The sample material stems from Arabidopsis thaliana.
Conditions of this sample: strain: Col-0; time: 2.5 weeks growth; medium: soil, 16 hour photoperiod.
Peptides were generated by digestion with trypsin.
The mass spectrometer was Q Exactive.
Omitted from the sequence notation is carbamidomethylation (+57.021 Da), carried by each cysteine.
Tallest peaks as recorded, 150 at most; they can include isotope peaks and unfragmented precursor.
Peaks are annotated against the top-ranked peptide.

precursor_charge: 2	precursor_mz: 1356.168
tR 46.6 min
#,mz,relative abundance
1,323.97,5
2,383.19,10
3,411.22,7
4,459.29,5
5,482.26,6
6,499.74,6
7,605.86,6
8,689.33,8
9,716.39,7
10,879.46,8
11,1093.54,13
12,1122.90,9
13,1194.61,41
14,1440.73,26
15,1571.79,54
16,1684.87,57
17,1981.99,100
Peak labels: y5 459.29, y7 716.39, y8 879.46, y10 1093.54, y11 1194.61, y13 1440.73, y14 1571.79, y15 1684.87, y18 1981.99, b4-H2O 383.19, b5-H2O 482.26, int PAEIMF 689.33
ID: ETLGVDDPAEIMFVTDVYQEAVAAK
Reliability: 90%
Close rivals: none
Modified residues: none; Elemental formula: C120H187N27O42S; Calculated monoisotopic mass: 2710.3048 Da; Matched intensity: 91%; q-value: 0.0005; Measured neutral mass: 2710.321 Da